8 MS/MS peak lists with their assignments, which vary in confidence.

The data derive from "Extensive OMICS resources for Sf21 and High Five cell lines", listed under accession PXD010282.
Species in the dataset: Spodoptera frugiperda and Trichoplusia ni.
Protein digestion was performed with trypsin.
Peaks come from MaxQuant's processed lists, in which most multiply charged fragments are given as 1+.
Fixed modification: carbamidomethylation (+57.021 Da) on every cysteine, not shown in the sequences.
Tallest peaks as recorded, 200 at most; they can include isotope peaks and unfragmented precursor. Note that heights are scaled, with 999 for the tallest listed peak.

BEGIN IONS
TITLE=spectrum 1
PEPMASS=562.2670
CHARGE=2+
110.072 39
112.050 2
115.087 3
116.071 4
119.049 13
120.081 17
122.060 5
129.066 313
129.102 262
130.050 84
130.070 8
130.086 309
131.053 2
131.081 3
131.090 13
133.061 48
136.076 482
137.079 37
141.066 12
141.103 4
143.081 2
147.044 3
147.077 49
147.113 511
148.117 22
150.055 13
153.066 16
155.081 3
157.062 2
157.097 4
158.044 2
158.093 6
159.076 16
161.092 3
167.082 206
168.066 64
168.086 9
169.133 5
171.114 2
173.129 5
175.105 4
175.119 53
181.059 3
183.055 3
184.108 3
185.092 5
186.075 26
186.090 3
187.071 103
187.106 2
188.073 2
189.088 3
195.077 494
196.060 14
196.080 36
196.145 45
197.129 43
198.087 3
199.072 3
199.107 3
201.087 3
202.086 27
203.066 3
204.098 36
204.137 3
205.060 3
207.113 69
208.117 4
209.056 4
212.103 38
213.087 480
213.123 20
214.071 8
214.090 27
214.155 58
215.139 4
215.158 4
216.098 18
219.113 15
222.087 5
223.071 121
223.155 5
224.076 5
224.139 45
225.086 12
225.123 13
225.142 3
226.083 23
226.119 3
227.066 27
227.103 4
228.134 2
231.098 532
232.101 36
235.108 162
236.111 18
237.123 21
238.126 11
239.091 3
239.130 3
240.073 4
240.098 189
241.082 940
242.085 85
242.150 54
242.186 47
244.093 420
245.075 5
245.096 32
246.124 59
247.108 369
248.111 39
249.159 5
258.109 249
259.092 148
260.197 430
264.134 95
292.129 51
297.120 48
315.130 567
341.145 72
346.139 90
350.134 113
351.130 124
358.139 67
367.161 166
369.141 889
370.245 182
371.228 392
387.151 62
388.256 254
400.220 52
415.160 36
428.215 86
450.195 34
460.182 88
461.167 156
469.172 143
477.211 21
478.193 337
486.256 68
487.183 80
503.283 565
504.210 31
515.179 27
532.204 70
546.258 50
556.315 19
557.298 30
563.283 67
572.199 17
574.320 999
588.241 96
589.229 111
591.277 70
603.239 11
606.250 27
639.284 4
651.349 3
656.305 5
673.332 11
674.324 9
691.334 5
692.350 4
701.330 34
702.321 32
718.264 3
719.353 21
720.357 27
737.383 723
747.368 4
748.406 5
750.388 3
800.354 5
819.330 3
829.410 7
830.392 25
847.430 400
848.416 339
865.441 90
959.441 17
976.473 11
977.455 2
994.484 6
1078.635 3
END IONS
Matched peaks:
147.113  y1 +K
260.197  y2 +L
388.256  y3 +Q
503.283  y4 +D
574.320  y5 +A
737.383  y6 +Y
865.441  y7 +Q
994.484  y8 +E
259.092  b2 +EE
387.151  b3 +Q
129.102  y1-H2O
130.086  y1-NH3
242.186  y2-H2O
370.245  y3-H2O
371.228  y3-NH3
486.256  y4-NH3
556.315  y5-H2O
557.298  y5-NH3
720.357  y6-NH3
847.430  y7-H2O
848.416  y7-NH3
976.473  y8-H2O
977.455  y8-NH3
241.082  b2-H2O
369.141  b3-H2O
532.204  b4-H2O
603.239  b5-H2O
718.264  b6-H2O
231.098  a2
159.076  int AD-CO
187.071  int AD
207.113  int YA-CO
214.155  int QL-CO
216.098  int DQ-CO
235.108  int YA
240.098  int EQ-H2O
242.150  int QL
244.093  int DQ
258.109  int EQ
264.134  int QY-CO
292.129  int QY
315.130  int ADQ
350.134  int YAD
428.215  int ADQL
478.193  int QYAD
136.076  imm Y
131.090  y1-NH3 M+1
137.079  imm Y M+1
148.117  y1 M+1
188.073  int AD M+1
208.117  int YA-CO M+1
215.158  int QL-CO M+1
232.101  a2 M+1
236.111  int YA M+1
242.085  b2-H2O M+1
245.096  int DQ M+1
Candidates: {"EEQYADQLK": "50%", "EEQYADQIK": "50%"}
I/L variants: identical fragment masses.
Precursor neutral mass: 1122.519 Da

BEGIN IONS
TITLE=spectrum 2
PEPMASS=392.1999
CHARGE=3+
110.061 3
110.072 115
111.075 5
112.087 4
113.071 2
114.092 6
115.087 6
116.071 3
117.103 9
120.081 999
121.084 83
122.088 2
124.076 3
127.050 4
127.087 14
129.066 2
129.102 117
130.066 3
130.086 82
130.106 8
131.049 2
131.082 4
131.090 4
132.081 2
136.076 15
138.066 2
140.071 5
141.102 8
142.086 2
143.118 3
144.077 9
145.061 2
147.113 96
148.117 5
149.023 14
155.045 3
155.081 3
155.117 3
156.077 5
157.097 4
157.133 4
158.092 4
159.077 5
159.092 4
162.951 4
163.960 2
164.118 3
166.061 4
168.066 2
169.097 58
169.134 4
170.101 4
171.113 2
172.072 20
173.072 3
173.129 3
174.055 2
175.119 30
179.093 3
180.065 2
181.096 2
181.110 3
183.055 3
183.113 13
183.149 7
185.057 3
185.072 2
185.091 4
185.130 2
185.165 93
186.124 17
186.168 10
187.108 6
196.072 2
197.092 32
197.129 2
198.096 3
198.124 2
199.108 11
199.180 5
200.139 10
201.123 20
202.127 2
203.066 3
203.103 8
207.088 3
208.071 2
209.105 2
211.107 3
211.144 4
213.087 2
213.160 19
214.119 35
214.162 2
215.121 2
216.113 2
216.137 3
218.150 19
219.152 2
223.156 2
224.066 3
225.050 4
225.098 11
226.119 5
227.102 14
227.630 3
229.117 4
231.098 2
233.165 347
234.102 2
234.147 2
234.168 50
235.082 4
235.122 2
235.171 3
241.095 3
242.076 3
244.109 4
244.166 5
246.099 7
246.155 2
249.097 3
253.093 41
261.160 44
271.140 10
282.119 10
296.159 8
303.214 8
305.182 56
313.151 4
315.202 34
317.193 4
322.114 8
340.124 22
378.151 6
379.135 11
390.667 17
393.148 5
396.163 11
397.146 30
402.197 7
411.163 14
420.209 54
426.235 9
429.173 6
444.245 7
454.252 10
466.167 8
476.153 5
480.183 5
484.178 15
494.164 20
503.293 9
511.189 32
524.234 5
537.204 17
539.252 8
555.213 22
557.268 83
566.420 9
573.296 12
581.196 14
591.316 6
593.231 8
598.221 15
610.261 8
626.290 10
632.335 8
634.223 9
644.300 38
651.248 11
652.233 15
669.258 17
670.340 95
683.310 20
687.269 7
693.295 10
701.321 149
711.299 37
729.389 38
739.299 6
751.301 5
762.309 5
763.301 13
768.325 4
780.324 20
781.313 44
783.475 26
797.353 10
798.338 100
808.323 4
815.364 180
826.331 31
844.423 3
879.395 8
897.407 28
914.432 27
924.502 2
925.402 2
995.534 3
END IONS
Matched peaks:
147.113  y1 +K
218.150  y2 +A
305.182  y3 +S
420.209  y4 +D
557.268  y5 +H
644.300  y6 +S
701.321  y7 +G
815.364  y8 +N
914.432  y9 +V
261.160  b2 +FI
129.102  y1-H2O
130.086  y1-NH3
200.139  y2-H2O
201.123  y2-NH3
402.197  y4-H2O
539.252  y5-H2O
626.290  y6-H2O
683.310  y7-H2O
797.353  y8-H2O
798.338  y8-NH3
897.407  y9-NH3
233.165  a2
127.050  int GS-H2O
131.082  int SA-CO
144.077  int NG-CO
145.061  int GS
159.077  int SA
172.072  int NG
185.057  int DS-H2O
185.165  int IV-CO
186.124  int VN-CO
203.066  int DS
207.088  int SH-H2O
213.160  int IV
214.119  int VN
225.098  int SH
253.093  int HD
271.140  int VNG
282.119  int GSH
322.114  int SHD-H2O
340.124  int SHD
396.163  int NGSH
397.146  int GSHD
411.163  int HDSA
110.072  imm H
120.081  imm F
111.075  imm H M+1
121.084  imm F M+1
122.088  imm F M+2
130.106  y1-H2O M+1
148.117  y1 M+1
186.168  int IV-CO M+1
202.127  y2-NH3 M+1
214.162  int IV M+1
215.121  int VN M+1
219.152  y2 M+1
234.168  a2 M+1
235.171  a2 M+2
Candidates: {"FIVNGSHDSAK": "99%"}
Modified residues: none | Backbone bonds with an ion: 9 of 10 | Precursor neutral mass: 1173.578 Da

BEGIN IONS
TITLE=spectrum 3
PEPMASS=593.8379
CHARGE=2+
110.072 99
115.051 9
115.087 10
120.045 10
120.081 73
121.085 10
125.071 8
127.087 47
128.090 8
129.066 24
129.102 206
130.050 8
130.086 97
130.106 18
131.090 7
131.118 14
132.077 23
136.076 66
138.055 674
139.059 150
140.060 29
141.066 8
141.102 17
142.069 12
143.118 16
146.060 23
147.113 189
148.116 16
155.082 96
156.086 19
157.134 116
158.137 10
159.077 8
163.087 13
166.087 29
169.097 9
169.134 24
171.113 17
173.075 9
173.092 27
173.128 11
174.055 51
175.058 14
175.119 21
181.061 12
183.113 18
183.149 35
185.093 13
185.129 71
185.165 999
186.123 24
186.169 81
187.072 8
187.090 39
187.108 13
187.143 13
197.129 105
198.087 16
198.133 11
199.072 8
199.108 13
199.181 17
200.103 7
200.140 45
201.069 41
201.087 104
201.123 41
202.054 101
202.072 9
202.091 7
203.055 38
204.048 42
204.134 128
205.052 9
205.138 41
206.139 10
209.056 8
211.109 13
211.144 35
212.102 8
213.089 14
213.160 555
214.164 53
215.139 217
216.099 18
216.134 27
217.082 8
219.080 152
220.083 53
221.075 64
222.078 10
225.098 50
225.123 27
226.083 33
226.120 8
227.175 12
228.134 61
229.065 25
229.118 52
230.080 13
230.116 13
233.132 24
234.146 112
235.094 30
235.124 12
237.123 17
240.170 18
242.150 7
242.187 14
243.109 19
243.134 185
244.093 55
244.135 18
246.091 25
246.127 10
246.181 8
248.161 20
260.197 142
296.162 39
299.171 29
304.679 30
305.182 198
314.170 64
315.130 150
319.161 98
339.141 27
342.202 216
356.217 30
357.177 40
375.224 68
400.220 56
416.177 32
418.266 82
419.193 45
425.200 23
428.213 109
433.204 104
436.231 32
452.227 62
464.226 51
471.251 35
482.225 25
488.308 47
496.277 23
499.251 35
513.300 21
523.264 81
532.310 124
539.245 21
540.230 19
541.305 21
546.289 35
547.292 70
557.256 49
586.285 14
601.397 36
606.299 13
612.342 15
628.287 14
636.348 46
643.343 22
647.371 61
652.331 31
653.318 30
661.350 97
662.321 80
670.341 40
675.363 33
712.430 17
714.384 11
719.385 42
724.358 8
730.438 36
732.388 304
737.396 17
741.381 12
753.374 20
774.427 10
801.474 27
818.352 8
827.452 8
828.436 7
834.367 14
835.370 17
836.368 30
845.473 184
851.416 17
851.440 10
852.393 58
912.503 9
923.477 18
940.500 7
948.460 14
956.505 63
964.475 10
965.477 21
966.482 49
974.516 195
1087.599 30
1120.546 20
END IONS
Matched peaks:
147.113  y1 +K
234.146  y2 +S
305.182  y3 +A
418.266  y4 +I
532.310  y5 +N
661.350  y6 +E
732.388  y7 +A
845.473  y8 +I
974.516  y9 +E
1087.599  y10 +L
213.160  b2 +VL
342.202  b3 +E
129.102  y1-H2O
130.086  y1-NH3
216.134  y2-H2O
643.343  y6-H2O
714.384  y7-H2O
956.505  y9-H2O
185.165  a2
296.162  int EIA-H2O
299.171  int NIA
314.170  int EIA
315.130  int AEN
356.217  int LEI
357.177  int ENI
428.213  int IAEN
130.106  y1-H2O M+1
131.090  y1-NH3 M+1
148.116  y1 M+1
186.169  a2 M+1
214.164  b2 M+1
Candidates: {"VLEIAENIASK": "99%"}
Modified residues: none | Backbone bonds with an ion: 10 of 10 | Precursor neutral mass: 1185.661 Da

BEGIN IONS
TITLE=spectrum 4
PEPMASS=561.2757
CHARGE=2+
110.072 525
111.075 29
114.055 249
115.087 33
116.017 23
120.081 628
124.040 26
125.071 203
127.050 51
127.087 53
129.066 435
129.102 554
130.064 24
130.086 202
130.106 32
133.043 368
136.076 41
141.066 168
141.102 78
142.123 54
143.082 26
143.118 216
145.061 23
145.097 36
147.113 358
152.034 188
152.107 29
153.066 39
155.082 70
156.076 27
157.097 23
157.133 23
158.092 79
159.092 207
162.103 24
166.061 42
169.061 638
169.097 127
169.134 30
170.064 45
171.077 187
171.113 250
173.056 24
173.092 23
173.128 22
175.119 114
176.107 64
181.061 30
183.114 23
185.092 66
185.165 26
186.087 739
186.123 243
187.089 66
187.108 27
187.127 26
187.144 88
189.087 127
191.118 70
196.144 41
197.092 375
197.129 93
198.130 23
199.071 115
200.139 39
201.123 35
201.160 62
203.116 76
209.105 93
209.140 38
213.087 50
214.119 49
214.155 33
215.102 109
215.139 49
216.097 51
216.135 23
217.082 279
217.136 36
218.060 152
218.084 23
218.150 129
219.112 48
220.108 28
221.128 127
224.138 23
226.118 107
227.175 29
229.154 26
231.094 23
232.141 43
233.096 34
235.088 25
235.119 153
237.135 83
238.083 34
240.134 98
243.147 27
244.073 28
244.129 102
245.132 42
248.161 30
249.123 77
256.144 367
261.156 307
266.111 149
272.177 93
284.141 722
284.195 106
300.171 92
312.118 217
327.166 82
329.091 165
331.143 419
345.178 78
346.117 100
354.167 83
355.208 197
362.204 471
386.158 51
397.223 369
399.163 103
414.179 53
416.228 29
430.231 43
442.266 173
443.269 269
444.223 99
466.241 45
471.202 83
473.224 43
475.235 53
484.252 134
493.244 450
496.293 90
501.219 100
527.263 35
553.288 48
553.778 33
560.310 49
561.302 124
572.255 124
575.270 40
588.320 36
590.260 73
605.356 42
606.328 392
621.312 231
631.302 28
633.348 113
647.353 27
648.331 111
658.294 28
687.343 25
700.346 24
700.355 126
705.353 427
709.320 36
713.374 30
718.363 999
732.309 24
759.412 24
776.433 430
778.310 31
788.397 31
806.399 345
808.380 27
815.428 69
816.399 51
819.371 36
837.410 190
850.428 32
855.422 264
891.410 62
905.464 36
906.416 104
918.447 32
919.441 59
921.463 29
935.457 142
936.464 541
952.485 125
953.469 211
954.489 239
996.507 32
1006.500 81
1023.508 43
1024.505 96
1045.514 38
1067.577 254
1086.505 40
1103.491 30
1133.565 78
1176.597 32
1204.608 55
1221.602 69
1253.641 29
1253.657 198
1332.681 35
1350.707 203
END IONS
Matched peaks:
147.113  y1 +K
261.156  y2 +N
362.204  y3 +T
493.244  y4 +M
606.328  y5 +L
776.433  y7 +GL
936.464  y8 +C
186.087  b2 +GQ
346.117  b3 +C
129.102  y1-H2O
130.086  y1-NH3
243.147  y2-H2O
244.129  y2-NH3
345.178  y3-NH3
475.235  y4-H2O
588.320  y5-H2O
759.412  y7-NH3
918.447  y8-H2O
919.441  y8-NH3
169.061  b2-NH3
329.091  b3-NH3
158.092  a2
284.195  int GLL
331.143  int CGL
133.043  imm C(cam)
130.106  y1-H2O M+1
170.064  b2-NH3 M+1
187.089  b2 M+1
245.132  y2-NH3 M+1
Candidates: {"GQCGLLMTNK": "99%"}
Modified residues: only the fixed ones | Backbone bonds with an ion: 7 of 9 | Precursor neutral mass: 1120.537 Da

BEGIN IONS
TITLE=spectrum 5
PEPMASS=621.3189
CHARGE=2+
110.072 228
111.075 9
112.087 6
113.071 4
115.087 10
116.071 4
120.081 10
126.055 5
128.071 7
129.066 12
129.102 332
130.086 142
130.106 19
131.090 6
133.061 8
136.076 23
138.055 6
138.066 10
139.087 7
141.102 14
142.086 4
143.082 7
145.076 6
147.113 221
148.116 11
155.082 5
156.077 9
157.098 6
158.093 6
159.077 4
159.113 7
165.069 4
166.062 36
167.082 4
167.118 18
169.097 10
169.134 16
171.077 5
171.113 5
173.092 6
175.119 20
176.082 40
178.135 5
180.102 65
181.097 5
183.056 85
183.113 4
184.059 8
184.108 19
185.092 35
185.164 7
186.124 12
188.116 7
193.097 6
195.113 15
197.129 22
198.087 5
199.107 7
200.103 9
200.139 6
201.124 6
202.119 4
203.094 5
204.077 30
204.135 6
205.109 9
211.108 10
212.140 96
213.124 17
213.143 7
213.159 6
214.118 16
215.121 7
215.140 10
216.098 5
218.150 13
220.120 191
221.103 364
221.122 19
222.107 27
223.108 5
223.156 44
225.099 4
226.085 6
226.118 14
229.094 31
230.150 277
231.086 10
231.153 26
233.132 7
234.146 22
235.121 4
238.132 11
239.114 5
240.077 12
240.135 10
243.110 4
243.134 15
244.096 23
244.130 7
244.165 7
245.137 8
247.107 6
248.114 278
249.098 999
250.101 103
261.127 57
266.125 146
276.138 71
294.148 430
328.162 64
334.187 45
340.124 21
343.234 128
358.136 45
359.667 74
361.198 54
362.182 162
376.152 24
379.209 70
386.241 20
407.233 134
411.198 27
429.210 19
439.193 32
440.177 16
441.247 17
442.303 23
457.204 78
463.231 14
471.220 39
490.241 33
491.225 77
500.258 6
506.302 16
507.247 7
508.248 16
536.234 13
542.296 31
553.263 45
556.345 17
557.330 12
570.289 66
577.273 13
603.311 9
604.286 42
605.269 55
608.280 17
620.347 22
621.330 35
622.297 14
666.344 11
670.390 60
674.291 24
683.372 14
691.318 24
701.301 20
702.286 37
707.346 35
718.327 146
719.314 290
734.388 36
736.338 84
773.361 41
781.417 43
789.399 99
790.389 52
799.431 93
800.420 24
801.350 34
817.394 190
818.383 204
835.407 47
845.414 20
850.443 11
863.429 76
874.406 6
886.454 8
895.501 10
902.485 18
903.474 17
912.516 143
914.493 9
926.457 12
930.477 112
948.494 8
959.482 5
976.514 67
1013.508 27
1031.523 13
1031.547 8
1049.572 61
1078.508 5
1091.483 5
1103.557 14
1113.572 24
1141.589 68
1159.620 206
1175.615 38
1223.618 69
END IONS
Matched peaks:
147.113  y1 +K
294.148  y2 +M[Oxidation]
407.233  y3 +I
506.302  y4 +V
734.388  y6 +NN
863.429  y7 +E
976.514  y8 +I
1113.572  y9 +H
266.125  b2 +QH
379.209  b3 +I
508.248  b4 +E
736.338  b6 +NN
835.407  b7 +V
948.494  b8 +I
129.102  y1-H2O
130.086  y1-NH3
230.150  y2-CH4SO
276.138  y2-H2O
343.234  y3-CH4SO
442.303  y4-CH4SO
556.345  y5-CH4SO
670.390  y6-CH4SO
799.431  y7-CH4SO
845.414  y7-H2O
912.516  y8-CH4SO
959.482  y8-NH3
1049.572  y9-CH4SO
248.114  b2-H2O
249.098  b2-NH3
361.198  b3-H2O
362.182  b3-NH3
490.241  b4-H2O
491.225  b4-NH3
604.286  b5-H2O
605.269  b5-NH3
718.327  b6-H2O
719.314  b6-NH3
359.667  b6-H2O++
817.394  b7-H2O
818.383  b7-NH3
930.477  b8-H2O
1031.523  b9-CH4SO
1078.508  b9-NH3
238.132  a2
185.164  int VI-CO
186.124  int NV-CO
213.159  int VI
214.118  int NV
215.140  int IE-CO
229.094  int NN
233.132  int IM[Oxidation]-CO
243.134  int IE
261.127  int IM[Oxidation]
328.162  int NNV
340.124  int ENN-H2O
358.136  int ENN
441.247  int NNVI
457.204  int ENNV
471.220  int IENN
110.072  imm H
111.075  imm H M+1
130.106  y1-H2O M+1
131.090  y1-NH3 M+1
148.116  y1 M+1
231.153  y2-CH4SO M+1
250.101  b2-NH3 M+1
Candidates: {"QHIENNVIM[Oxidation]K": "99%"}
Modified residues: oxidation on M9 | Backbone bonds with an ion: 8 of 9 | Precursor neutral mass: 1240.623 Da

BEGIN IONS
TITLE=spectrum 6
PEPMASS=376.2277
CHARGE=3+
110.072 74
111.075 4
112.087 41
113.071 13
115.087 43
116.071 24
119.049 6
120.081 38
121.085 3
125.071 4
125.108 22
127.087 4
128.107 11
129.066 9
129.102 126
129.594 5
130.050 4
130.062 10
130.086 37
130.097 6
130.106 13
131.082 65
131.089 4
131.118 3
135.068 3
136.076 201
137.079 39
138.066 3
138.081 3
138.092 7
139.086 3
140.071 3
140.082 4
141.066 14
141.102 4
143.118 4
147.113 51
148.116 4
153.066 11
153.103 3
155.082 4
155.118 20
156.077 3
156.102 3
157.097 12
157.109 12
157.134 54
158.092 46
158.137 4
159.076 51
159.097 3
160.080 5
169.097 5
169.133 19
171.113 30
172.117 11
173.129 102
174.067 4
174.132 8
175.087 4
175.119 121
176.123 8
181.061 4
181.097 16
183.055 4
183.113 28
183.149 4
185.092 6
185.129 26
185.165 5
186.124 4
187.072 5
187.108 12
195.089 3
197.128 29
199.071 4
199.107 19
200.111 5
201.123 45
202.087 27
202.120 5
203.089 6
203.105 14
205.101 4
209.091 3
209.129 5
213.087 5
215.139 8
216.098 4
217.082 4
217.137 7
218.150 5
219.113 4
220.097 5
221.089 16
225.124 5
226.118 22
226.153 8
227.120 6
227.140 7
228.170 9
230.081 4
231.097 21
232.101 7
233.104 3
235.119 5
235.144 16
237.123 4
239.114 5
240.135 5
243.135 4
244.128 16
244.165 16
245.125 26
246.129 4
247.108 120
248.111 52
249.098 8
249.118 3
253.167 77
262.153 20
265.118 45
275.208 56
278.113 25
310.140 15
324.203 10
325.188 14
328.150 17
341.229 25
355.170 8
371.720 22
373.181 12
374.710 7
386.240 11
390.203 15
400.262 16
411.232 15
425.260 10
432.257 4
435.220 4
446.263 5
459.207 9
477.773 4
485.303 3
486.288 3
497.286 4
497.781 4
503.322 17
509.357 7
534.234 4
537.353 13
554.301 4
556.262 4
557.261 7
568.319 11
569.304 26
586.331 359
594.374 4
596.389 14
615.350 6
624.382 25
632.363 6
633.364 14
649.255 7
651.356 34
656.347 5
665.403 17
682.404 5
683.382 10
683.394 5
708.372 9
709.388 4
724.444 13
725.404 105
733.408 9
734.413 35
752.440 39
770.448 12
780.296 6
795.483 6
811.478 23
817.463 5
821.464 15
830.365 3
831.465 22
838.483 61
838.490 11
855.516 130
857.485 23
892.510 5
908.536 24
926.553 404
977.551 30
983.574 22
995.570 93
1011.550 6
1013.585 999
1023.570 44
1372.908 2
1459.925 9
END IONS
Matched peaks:
175.119  y1 +R
262.153  y2 +S
586.331  y5 +PVQ
371.720  y6++ +R
855.516  y7 +L
926.553  y8 +A
1013.585  y9 +S
201.123  b2 +LS
157.109  y1-H2O
158.092  y1-NH3
245.125  y2-NH3
373.181  y3-NH3
568.319  y5-H2O
569.304  y5-NH3
725.404  y6-NH3
838.490  y7-NH3
908.536  y8-H2O
995.570  y9-H2O
183.113  b2-H2O
173.129  a2
244.165  a3
131.082  int SA-CO
141.066  int SA-H2O
157.134  int AL-CO
159.076  int SA
169.133  int PV-CO
185.129  int AL
197.128  int PV
216.098  int QS
325.188  int PVQ
341.229  int ALR
112.087  imm R-NH3
158.137  int AL-CO M+1
159.097  y1-NH3 M+1
160.080  int SA M+1
174.132  a2 M+1
176.123  y1 M+1
246.129  y2-NH3 M+1
Candidates: {"LSALRPVQSR": "99%"}
Modified residues: none | Backbone bonds with an ion: 7 of 9 | Precursor neutral mass: 1125.661 Da

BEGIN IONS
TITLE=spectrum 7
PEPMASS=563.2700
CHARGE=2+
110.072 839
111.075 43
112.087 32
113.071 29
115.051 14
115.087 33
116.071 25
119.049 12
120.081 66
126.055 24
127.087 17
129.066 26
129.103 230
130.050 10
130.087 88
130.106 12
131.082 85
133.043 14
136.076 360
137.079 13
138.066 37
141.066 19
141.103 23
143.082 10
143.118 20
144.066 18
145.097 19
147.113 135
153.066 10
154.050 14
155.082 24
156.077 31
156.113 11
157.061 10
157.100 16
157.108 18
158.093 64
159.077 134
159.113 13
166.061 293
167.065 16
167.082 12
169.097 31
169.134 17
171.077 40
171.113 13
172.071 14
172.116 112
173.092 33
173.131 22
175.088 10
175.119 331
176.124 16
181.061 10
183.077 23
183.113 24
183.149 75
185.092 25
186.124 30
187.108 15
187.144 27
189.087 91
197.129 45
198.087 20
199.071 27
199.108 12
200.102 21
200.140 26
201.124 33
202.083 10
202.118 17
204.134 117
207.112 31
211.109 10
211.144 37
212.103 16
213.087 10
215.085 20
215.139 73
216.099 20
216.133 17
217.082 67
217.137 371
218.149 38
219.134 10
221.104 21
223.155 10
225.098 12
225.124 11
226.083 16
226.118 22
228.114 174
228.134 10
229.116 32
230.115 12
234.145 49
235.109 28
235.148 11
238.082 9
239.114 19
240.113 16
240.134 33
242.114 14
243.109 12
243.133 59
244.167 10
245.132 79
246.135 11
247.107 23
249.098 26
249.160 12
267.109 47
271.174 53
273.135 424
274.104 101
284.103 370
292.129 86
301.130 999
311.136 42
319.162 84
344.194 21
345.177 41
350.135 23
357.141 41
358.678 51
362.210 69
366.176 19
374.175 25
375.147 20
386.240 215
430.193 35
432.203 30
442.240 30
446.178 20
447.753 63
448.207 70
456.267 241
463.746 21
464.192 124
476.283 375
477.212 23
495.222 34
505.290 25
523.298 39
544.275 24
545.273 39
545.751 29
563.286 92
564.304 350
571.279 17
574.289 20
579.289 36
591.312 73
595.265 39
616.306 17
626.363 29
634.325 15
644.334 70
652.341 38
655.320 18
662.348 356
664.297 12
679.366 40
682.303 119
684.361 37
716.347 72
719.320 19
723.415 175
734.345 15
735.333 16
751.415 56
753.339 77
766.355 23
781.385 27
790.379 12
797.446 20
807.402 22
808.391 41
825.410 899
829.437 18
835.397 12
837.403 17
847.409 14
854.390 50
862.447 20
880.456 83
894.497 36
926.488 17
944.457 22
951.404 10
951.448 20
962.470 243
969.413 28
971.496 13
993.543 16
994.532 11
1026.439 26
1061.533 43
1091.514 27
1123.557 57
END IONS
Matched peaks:
175.119  y1 +R
476.283  y4 +STL
591.312  y5 +D
662.348  y6 +A
825.410  y7 +Y
962.470  y8 +H
301.130  b2 +YH
464.192  b3 +Y
157.108  y1-H2O
158.093  y1-NH3
271.174  y2-NH3
574.289  y5-NH3
644.334  y6-H2O
807.402  y7-H2O
808.391  y7-NH3
944.457  y8-H2O
273.135  a2
171.077  int ST-H2O
187.144  int TL-CO
189.087  int ST
197.129  int TL-H2O
207.112  int YA-CO
215.139  int TL
235.109  int YA
274.104  int ADS
350.135  int YAD
110.072  imm H
112.087  imm R-NH3
136.076  imm Y
111.075  imm H M+1
137.079  imm Y M+1
176.124  y1 M+1
Candidates: {"YHYADSTLR": "99%"}
Modified residues: none | Backbone bonds with an ion: 6 of 8 | Precursor neutral mass: 1124.525 Da

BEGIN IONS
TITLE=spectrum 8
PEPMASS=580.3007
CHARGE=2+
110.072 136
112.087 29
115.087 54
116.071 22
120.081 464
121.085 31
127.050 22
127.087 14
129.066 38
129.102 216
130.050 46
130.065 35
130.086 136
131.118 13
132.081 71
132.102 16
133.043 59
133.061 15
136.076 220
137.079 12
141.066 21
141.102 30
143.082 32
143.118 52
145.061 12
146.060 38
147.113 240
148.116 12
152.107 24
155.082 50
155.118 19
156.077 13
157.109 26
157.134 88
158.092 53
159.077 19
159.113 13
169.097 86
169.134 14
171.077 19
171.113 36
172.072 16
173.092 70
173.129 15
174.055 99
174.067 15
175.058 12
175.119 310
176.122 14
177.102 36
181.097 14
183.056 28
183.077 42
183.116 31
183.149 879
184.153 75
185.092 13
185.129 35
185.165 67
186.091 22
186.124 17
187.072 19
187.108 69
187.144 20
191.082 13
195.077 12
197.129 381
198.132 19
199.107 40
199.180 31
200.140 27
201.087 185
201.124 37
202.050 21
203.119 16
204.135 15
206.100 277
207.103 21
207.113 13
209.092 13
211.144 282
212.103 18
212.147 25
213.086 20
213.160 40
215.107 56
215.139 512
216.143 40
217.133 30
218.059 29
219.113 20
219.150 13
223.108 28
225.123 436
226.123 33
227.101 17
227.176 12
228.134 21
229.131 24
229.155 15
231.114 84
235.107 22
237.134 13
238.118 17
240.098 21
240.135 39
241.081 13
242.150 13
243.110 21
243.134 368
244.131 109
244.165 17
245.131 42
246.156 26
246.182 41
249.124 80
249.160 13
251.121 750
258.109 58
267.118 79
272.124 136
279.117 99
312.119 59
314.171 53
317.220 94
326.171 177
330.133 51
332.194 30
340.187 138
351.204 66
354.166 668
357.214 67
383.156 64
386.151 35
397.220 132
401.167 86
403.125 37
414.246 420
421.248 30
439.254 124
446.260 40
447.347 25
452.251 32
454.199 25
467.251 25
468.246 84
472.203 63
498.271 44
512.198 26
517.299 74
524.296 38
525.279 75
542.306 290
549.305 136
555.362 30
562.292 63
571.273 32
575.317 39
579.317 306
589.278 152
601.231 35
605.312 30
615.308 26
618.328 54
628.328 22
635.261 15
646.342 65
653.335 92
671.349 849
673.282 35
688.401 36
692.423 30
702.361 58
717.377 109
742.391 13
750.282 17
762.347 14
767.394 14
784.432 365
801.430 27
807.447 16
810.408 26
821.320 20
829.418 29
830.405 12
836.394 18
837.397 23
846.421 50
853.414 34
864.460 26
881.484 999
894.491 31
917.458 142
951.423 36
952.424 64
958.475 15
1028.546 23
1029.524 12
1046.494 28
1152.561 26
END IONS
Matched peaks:
175.119  y1 +R
246.156  y2 +A
414.246  y4 +PA
542.306  y5 +Q
671.349  y6 +E
784.432  y7 +I
881.484  y8 +P
1028.546  y9 +F
279.117  b2 +MF
157.109  y1-H2O
158.092  y1-NH3
229.131  y2-NH3
397.220  y4-NH3
525.279  y5-NH3
653.335  y6-H2O
864.460  y8-NH3
251.121  a2
240.135  int PAA
340.187  int PIE
468.246  int PIEQ
112.087  imm R-NH3
120.081  imm F
121.085  imm F M+1
176.122  y1 M+1
Candidates: {"MFPIEQPAAR": "99%"}
Modified residues: none | Backbone bonds with an ion: 8 of 9 | Precursor neutral mass: 1158.587 Da